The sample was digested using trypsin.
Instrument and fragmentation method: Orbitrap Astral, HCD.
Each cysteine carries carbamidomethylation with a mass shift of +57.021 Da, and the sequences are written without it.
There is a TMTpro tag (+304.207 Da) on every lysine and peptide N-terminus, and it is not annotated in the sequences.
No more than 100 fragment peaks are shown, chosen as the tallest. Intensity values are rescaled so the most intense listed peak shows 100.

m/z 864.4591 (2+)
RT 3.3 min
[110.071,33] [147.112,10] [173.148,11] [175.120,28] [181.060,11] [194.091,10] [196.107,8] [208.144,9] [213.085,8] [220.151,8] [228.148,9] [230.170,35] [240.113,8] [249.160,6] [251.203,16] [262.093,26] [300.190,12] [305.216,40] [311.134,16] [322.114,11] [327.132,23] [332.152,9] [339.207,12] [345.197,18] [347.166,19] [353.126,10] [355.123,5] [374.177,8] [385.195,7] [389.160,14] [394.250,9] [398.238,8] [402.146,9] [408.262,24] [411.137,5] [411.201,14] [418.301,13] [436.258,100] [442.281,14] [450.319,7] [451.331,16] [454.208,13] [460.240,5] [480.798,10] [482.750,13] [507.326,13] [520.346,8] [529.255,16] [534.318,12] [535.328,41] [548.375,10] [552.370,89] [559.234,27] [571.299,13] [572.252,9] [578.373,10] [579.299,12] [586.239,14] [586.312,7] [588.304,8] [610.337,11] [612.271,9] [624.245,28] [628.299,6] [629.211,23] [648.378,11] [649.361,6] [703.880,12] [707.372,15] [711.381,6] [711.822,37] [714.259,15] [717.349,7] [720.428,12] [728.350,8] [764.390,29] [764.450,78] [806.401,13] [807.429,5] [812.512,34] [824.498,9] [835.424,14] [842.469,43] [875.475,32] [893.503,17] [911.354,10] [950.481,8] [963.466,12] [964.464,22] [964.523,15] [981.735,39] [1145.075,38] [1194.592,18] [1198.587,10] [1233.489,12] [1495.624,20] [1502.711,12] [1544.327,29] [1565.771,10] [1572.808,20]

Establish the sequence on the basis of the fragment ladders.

Precursor at m/z 864.4591 and 2+, hence neutral mass 1726.904 Da.

y series, reading in from the C-terminus, initial value water plus a proton (19.018):
y2 552.370: +533.352 = tentatively K(+304.21) + T, order unknown
y4 764.450: +212.080 = tentatively D + P, order unknown
y5 893.503: +129.053 = E
y6 964.523: +71.020 = A
From: last y ion; to: whole peptide (MH+); difference: 763.39 = an open gap

b ions: N-terminus first, starting mass one proton (1.007):
b1 436.258: +435.251 = M with the terminal +304.21
b2 535.328: +99.070 = V
b3 649.361: +114.033 = N
b4 764.390: +115.029 = D
b5 835.424: +71.034 = A
b6 964.464: +129.040 = E

From these steps alone: MVNDAE(212.080 Da)(533.352 Da).

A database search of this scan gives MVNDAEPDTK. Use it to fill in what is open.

- PD: calculated 212.080, observed 212.080
- TK[TMTpro]: calculated 533.350, observed 533.352
Whole peptide: calculated 1726.906 Da, measured 1726.904.

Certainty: 0.99
Interpreted peaks:
- 552.370: y2
- 764.450: y4
- 893.503: y5
- 964.523: y6
- 436.258: b1
- 535.328: b2
- 649.361: b3
- 764.390: b4
- 835.424: b5
- 964.464: b6
- 875.475: y5-18
- 588.304: y8-18^2+
- 408.262: a1
- 507.326: a2
- 807.429: a5
- 305.216: intact tag